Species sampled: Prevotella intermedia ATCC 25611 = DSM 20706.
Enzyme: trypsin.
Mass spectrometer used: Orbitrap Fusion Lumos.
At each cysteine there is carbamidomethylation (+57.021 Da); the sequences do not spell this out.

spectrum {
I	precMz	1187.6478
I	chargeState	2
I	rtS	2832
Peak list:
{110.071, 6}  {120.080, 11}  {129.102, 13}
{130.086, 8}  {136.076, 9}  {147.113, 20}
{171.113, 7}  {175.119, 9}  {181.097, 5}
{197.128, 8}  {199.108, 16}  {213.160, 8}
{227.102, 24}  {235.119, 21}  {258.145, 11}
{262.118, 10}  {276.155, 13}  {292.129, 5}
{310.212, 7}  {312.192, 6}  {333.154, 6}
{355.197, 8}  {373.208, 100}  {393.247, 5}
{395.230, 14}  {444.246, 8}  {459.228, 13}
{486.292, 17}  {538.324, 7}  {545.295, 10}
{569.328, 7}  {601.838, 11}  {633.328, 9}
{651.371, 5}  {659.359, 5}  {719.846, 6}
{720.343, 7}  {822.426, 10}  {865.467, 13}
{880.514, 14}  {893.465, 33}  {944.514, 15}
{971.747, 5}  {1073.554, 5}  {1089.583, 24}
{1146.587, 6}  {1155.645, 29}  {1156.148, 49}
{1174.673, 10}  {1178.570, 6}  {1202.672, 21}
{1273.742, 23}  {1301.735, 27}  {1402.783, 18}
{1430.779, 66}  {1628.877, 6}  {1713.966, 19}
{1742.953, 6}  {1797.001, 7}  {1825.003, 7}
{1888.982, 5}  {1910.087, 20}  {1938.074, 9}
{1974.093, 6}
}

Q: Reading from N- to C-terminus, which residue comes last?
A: K, lysine.

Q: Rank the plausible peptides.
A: {"RFNQIYAPVLVEPTIM(ox)LPEK": 0.99}

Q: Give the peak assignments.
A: 147.113 = y1, 276.155 = y2, 373.208 = y3, 486.292 = y4, 633.328 = y5, 944.514 = y8, 1073.554 = y9, 659.359 = b5, 822.426 = b6, 893.465 = b7, 1089.583 = b9, 1202.672 = b10, 601.838 = b10²⁺, 1301.735 = b11, 651.371 = b11²⁺, 1430.779 = b12, 1628.877 = b14, 1888.982 = b16, 129.102 = y1-H2O, 130.086 = y1-NH3, 258.145 = y2-H2O, 355.197 = y3-H2O, 569.328 = y5-CH4SO, 880.514 = y8-CH4SO, 1825.003 = b16-CH4SO, 1938.074 = b17-CH4SO, 865.467 = a7, 1174.673 = a10, 1273.742 = a11, 1402.783 = a12, 1155.645 = precursor-CH4SO²⁺, 171.113 = internal-PT-CO, 181.097 = internal-PT-H2O, 197.128 = internal-PV, 199.108 = internal-PT, 213.160 = internal-VL, 227.102 = internal-EP, 262.118 = internal-FN, 310.212 = internal-PVL, 312.192 = internal-PTI, 459.228 = internal-PTIM(ox), 538.324 = internal-PVLVE, 120.080 = imm. F, 136.076 = imm. Y, 1156.148 = precursor-CH4SO²⁺ M+1